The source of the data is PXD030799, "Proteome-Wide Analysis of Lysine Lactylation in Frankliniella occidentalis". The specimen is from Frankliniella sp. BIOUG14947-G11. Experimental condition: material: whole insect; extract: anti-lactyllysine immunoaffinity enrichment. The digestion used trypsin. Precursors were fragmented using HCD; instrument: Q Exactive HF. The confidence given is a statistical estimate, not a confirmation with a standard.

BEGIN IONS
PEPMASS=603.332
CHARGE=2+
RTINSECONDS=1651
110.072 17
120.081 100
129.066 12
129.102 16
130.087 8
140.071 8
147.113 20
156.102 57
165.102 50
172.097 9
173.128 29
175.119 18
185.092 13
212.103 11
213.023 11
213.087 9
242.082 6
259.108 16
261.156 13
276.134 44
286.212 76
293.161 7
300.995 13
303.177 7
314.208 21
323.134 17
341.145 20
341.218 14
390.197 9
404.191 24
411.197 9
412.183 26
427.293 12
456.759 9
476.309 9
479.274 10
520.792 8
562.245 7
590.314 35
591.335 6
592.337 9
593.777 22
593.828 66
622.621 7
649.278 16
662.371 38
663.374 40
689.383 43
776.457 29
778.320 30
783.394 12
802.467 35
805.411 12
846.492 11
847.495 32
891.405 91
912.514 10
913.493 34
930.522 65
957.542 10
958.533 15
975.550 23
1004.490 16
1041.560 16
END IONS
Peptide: FQQIVK[Lactyl]ENK
Reliability: strong
Modifications: lactylation on K6; Formula: C54H88N14O17; Theoretical neutral mass: 1204.6452 Da; Explained intensity: 35%; Cleavages seen: 7 of 8; Protein: glutathione transferase (LOC113204811, A0A6J1S4H8)
Ions assigned:
| m/z | ion |
|---|---|
| 147.113 | y1 |
| 261.156 | y2 |
| 390.197 | y3 |
| 590.314 | y4 |
| 689.383 | y5 |
| 802.467 | y6 |
| 930.522 | y7 |
| 276.134 | b2 |
| 404.191 | b3 |
| 129.102 | y1-H2O |
| 130.087 | y1-NH3 |
| 912.514 | y7-H2O |
| 913.493 | y7-NH3 |
| 456.759 | y7-H2O^2 |
| 1041.560 | y8-NH3 |
| 520.792 | y8-H2O^2 |
| 259.108 | b2-NH3 |
| 341.218 | int(QIV) |
| 120.081 | imm F |